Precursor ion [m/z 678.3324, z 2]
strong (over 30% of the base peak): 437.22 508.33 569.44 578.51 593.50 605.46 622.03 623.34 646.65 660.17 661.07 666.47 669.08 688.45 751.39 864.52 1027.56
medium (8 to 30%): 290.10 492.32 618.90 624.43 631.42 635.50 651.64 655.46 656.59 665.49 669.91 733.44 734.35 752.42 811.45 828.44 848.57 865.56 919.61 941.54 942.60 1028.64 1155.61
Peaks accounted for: 290.10 (y_2 +DR), 437.22 (y_3 +F), 508.33 (y_4 +A), 623.34 (y_5 +D), 751.39 (y_6 +Q), 864.52 (y_7 +L), 1027.56 (y_8 +Y), 1155.61 (y_9 +Q), 578.51 (y_9 2+), 622.03 (y_10 2+ +S), 492.32 (b_4), 605.46 (b_5 +L), 733.44 (b_6 +Q), 848.57 (b_7 +D), 919.61 (b_8 +A), 734.35 (y_6-NH3), 669.08 (precursor-H2O 2+), 624.43 (y_5 isotope), 752.42 (y_6 isotope), 865.56 (y_7 isotope), 1028.64 (y_8 isotope)
Candidate peptides:
- LSQYLQDAFDR | almost certain
Elemental formula: C60H90N16O20
Mass error: -1.1 ppm
Bond coverage: 9 of 10
Measured neutral mass: 1354.650 Da

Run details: The sample was prepared from Clostridioides difficile 050-P50-2011. The sample: material: cells (cytoplasmic proteome); genotype: wild type; treatment: high iron; dose: 15 µM iron; time: exponential growth phase; medium: Clostridium difficile minimal medium (CDMM). The proteins underwent trypsin digestion. Fragmentation was carried out by CID, with LTQ Orbitrap Elite as the instrument. Low-resolution MS/MS; allow 0.5 m/z on fragment masses.